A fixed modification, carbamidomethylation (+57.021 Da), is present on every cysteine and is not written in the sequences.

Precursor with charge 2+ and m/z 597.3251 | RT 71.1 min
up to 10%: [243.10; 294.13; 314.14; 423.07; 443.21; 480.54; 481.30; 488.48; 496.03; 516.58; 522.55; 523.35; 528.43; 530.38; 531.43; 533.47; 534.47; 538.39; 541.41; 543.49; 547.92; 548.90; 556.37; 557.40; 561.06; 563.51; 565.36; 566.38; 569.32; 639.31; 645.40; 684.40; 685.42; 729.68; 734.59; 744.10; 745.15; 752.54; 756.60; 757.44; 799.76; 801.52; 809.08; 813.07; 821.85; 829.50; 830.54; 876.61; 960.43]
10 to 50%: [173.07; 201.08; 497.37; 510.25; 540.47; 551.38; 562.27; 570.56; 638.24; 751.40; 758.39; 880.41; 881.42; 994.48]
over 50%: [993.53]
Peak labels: 294.13 [y2], 423.07 [y3], 510.25 [y4], 638.24 [y5], 751.40 [y6], 880.41 [y7], 993.53 [y8], 497.37 [y8²⁺], 201.08 [b2], 314.14 [b3], 443.21 [b4], 556.37 [b5], 684.40 [b6], 173.07 [a2], 639.31 [y5 isotope], 752.54 [y6 isotope], 881.42 [y7 isotope], 994.48 [y8 isotope]
Assignment: TVLELQSEFK
Confidence: 0.99
Mods: none
Elemental formula: C54H88N12O18
Matched intensity: 53%
Bond coverage: 7 of 9
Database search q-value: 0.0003
Taxon: Mesomycoplasma hyopneumoniae
Observed mass: 1192.636 Da
Residues whose order the peaks leave open: T1-V2, F9-K10

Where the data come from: Species listed for the study: Mesomycoplasma hyopneumoniae 232 and Mycoplasma feriruminatoris. Recorded for this sample: strain: 232; material: cells; medium: Hayflick medium without glucose with 0.5% sodium pyruvate; time: 48 h growth. Peptides were produced with trypsin as the protease. Recorded with CID fragmentation (instrument: LTQ Orbitrap Velos). The fragment scans are low resolution (about ±0.5 m/z).